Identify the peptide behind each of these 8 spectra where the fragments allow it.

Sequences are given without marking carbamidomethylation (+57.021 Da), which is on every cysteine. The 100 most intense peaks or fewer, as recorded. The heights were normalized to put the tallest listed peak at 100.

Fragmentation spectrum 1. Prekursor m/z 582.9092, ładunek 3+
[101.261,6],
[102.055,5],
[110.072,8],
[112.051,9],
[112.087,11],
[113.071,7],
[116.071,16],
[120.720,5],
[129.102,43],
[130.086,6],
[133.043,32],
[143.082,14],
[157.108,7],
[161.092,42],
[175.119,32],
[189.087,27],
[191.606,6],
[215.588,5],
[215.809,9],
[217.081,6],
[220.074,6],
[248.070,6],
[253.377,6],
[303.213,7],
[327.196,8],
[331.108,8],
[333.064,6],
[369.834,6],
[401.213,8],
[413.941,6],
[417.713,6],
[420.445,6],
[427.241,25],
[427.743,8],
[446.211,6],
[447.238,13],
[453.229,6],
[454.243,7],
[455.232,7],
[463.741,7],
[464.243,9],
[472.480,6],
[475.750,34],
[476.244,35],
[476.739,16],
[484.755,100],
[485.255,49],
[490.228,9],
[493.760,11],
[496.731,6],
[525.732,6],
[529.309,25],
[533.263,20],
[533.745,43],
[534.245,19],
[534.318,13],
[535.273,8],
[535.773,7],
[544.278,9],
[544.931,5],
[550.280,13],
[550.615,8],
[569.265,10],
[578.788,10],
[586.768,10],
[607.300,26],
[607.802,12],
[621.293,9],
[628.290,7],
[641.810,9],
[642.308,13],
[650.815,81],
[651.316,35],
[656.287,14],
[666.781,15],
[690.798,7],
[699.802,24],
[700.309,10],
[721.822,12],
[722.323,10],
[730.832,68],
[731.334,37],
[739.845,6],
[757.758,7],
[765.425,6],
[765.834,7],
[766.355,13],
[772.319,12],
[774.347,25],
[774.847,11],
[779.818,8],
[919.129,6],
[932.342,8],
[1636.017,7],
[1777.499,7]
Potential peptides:
- TSCSGSGERES(ph)PERK - favoured
- TSCSGS(ph)GERESPERK - outside chance
Marked peaks, assuming the first: imm. E = 102.055 | imm. R-NH3 = 112.087 | y1-H2O = 129.102 | y1-NH3 = 130.086 | imm. C(cam) = 133.043 | a2 = 161.092 | b2 = 189.087 | y2 = 303.213 | b3-H2O = 331.108 | y4 = 529.309 | y9-H3PO4^2 = 535.273 | y9-H3PO4^2 M+1 = 535.773 | y10-H3PO4^2 = 578.788 | y11-H3PO4^2 = 607.300 | y11-H3PO4^2 M+1 = 607.802 | y12-H3PO4^2 = 650.815 | y12-H3PO4^2 M+1 = 651.316 | y11^2 = 656.287 | y12-H2O^2 = 690.798 | y12^2 = 699.802 | y12^2 M+1 = 700.309 | y13-H3PO4^2 = 730.832 | y13-H3PO4^2 M+1 = 731.334 | y14-H3PO4^2 = 774.347 | y14-H3PO4^2 M+1 = 774.847 | y13^2 = 779.818

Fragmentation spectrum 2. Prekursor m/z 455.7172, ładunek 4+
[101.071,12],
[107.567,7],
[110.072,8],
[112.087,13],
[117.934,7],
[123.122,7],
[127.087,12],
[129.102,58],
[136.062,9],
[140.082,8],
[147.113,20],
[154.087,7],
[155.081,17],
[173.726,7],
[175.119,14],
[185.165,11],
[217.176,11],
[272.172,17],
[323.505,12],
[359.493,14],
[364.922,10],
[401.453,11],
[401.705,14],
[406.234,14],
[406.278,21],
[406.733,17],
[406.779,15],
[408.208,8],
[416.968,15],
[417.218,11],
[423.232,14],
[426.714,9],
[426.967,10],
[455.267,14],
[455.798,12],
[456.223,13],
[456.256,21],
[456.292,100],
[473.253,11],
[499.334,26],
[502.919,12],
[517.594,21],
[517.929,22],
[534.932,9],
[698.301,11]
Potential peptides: not identified

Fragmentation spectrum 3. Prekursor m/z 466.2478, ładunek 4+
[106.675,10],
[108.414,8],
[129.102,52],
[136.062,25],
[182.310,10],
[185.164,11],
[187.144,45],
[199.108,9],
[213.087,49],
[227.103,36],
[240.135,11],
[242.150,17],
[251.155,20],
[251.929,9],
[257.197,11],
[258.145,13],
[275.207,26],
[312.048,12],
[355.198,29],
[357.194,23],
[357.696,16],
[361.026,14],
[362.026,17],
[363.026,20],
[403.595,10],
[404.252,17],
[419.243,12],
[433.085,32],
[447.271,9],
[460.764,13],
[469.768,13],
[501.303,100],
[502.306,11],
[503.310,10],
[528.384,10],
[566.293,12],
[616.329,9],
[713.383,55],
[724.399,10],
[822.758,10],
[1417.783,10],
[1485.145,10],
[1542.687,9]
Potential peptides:
- KKS(ph)APETLTLPDPEKK - uncertain
- KKSAPET(ph)LTLPDPEKK - outside chance
- KKSAPETLT(ph)LPDPEKK - outside chance
Marked peaks, assuming the first: b2^2 = 129.102 | int(PE-CO) = 199.108 | int(PD) = 213.087 | int(PE) = 227.103 | int(EK-H2O) = 240.135 | y4-H2O^2 = 242.150 | y4^2 = 251.155 | b2 = 257.197 | int(EK) = 258.145 | y2 = 275.207 | int(PEK) = 355.198 | y6^2 = 357.194 | y6^2 M+1 = 357.696 | y3 = 404.252 | b8-H3PO4^2 = 419.243 | b9-H3PO4^2 = 469.768 | y4 = 501.303 | y4 M+1 = 502.306 | b10-H2O^2 = 566.293 | y5 = 616.329 | y6 = 713.383 | b7-H3PO4 = 724.399

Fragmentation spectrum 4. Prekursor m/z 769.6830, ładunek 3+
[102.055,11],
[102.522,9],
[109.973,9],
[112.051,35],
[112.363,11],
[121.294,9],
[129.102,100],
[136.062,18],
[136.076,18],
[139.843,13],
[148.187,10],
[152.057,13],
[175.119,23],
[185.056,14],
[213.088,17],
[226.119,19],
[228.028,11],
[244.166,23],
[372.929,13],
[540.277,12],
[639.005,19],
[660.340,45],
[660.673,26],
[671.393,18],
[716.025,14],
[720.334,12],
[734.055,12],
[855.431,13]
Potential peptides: no reliable match

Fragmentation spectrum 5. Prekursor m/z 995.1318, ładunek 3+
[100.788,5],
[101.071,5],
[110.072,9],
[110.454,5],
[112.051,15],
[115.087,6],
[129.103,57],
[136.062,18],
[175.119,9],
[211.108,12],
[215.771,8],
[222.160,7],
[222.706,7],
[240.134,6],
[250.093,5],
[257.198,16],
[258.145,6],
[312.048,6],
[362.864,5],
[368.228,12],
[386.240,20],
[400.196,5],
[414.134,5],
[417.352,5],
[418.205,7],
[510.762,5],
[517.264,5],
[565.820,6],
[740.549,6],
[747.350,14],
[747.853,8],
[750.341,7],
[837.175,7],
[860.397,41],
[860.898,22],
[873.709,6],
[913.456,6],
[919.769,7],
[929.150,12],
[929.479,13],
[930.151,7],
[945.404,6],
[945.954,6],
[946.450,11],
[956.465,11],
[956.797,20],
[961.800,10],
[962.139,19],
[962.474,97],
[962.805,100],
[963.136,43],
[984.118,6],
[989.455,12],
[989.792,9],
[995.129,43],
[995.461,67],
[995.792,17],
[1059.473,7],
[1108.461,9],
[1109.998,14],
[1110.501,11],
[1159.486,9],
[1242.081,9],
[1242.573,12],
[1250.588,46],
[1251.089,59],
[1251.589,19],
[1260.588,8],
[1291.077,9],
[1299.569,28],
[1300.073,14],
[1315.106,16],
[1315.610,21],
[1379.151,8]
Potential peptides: unassigned

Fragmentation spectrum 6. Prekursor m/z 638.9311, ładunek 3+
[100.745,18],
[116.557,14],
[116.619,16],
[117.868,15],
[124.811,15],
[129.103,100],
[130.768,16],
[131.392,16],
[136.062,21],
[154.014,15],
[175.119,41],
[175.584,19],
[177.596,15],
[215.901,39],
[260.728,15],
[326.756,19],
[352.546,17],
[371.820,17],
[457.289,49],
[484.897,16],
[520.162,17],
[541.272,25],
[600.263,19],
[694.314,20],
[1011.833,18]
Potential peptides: none found

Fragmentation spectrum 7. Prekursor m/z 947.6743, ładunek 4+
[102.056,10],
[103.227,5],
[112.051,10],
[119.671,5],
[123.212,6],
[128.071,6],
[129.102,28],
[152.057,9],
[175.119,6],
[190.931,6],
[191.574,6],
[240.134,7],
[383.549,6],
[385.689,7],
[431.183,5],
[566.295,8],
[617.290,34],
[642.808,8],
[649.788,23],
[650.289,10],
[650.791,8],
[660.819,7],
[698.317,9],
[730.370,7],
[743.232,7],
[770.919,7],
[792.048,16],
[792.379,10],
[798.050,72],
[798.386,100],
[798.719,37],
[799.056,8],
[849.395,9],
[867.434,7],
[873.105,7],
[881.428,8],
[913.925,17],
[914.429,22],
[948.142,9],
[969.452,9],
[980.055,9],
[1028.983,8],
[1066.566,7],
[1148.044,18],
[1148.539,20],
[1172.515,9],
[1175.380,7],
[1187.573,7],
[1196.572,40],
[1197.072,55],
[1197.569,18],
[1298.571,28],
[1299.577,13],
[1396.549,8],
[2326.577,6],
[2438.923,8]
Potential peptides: none found

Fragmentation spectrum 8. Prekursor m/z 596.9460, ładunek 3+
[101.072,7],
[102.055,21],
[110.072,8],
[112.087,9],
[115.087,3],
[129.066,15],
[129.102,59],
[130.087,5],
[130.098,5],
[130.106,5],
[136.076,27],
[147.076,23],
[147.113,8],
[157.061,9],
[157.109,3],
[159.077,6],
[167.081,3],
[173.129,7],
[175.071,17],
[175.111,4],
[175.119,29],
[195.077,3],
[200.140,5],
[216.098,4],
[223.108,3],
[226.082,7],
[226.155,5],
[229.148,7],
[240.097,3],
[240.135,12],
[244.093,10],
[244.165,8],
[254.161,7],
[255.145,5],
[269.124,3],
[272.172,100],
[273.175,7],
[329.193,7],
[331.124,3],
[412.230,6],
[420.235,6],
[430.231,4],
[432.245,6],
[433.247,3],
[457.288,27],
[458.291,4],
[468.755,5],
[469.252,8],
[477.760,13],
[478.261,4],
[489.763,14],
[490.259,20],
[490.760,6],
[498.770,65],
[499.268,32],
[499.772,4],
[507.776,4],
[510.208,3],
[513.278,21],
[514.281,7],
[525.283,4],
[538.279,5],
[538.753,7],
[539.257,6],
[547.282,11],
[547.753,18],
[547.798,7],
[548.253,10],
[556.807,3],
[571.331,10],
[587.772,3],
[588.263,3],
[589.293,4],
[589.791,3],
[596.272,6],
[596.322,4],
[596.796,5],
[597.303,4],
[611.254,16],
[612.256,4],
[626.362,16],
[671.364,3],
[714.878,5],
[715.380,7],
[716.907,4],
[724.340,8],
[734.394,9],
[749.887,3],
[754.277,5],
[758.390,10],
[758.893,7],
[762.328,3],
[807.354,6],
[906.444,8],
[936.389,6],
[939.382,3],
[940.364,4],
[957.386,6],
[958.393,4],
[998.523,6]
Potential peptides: none found

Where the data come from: The sample was obtained from Homo sapiens. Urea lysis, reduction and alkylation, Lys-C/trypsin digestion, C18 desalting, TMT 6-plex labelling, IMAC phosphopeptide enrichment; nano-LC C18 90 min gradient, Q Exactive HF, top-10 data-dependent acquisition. The measurements were made on Q Exactive HF.